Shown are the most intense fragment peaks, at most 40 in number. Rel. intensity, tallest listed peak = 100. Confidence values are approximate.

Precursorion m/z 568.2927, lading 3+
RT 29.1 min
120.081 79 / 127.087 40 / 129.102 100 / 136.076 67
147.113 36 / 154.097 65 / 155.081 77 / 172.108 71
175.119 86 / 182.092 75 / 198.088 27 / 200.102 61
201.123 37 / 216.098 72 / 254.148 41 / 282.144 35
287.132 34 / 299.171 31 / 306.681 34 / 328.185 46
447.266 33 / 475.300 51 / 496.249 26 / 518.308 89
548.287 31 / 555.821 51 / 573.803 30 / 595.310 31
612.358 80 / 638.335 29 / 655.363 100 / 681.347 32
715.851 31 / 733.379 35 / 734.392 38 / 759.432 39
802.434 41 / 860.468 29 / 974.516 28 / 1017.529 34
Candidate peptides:
  QAVTNATNTFHATK[Carbamyl]R, 0.85
Modified residues: carbamylation on K14
Elemental formula: C71H115N25O24
Calculated monoisotopic mass: 1701.8547 Da
Error: +0.9 ppm
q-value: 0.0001
Organism: Dreissena polymorpha
Neutral mass: 1701.856 Da
Matched peaks: imm. F (120.08), a2 (172.11), y1 (175.12), b2-18 (182.09), internal TN-18 (198.09), b2 (200.10), internal VT (201.12), internal TN (216.10), b3-17 (282.14), b3 (299.17), y5^2+ (328.19), y3 (447.27), b5-18 (496.25), y4 (518.31), y10^2+ (595.31), y5-17 (638.34), y5 (655.36), y6 (802.43), y8 (1017.53)

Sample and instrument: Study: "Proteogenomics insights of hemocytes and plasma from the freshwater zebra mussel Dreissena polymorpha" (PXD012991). organism=Dreissena polymorpha. Digested with trypsin. Instrument of acquisition: Q Exactive.